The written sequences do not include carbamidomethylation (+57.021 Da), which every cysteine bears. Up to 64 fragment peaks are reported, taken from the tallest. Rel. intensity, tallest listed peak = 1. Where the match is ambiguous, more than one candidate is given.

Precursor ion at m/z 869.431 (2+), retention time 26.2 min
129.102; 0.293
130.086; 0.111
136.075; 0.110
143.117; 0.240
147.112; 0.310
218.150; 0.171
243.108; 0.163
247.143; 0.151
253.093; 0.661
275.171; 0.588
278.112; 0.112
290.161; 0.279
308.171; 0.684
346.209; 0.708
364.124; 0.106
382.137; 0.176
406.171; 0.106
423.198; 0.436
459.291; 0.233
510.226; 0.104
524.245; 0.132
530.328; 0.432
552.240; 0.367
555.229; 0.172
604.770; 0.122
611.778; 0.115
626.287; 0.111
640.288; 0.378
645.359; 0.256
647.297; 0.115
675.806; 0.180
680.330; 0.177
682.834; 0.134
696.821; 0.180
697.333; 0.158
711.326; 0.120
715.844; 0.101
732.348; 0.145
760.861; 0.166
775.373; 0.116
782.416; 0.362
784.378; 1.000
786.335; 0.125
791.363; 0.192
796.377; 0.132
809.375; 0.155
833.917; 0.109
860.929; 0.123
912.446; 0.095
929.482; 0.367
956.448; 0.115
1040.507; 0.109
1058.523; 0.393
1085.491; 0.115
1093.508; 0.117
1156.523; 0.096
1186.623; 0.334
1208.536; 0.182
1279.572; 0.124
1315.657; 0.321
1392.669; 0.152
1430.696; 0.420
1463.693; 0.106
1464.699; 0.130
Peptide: AVHDEKEFHDALAGAK (confidence 0.99)
Modifications: none
Calculated mass: 1736.8482 Da
Intensity explained: 85%
Bond coverage: 15 of 15
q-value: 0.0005
Taxon: Legionella pneumophila
Order not fixed by the main ion series: none
Peaks accounted for:
  129.102 y(1)-H2O
  130.086 y(1)-NH3
  143.117 a(2)
  147.112 y(1)
  218.150 y(2)
  253.093 internal HD
  275.171 y(3)
  290.161 b(3)-H2O
  308.171 b(3)
  346.209 y(4)
  364.124 internal HDE-H2O
  382.137 internal HDE
  423.198 b(4)
  459.291 y(5)
  524.245 a(5)
  530.328 y(6)
  552.240 b(5)
  604.770 b(10)++
  640.288 b(11)++
  645.359 y(7)
  680.330 b(6)
  696.821 b(12)++
  715.844 y(13)++
  732.348 b(13)++
  760.861 b(14)++
  775.373 y(14)-H2O++
  782.416 y(8)
  784.378 y(14)++
  791.363 b(7)-H2O
  796.377 b(15)++
  809.375 b(7)
  833.917 y(15)++
  860.929 p-NH3++
  912.446 y(9)-NH3
  929.482 y(9)
  956.448 b(8)
  1040.507 y(10)-H2O
  1058.523 y(10)
  1093.508 b(9)
  1186.623 y(11)
  1208.536 b(10)
  1279.572 b(11)
  1315.657 y(12)
  1392.669 b(12)
  1430.696 y(13)
  1463.693 b(13)
  1464.699 b(13) M+1

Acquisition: Species in the dataset: Legionella pneumophila subsp. pneumophila and Legionella pneumophila subsp. pneumophila str. Philadelphia 1. Endogenous methylcrotonyl-CoA carboxylase from Legionella pneumophila was purified by affinity chromatography and resolved by SDS-PAGE. Excised gel bands were analysed by mass spectrometry to confirm the protein components identified in the cryo-EM structure. StrepXT affinity purification, SDS-PAGE, gel band excision, digestion, LC-MS/MS on Orbitrap Exploris 240. Sample conditions: strain: Philadelphia 1 (ATCC 33152); extract: StrepXT affinity purification, SDS-PAGE gel band. Protein cleavage by trypsin. The experiment used Orbitrap Exploris 240 as its mass spectrometer.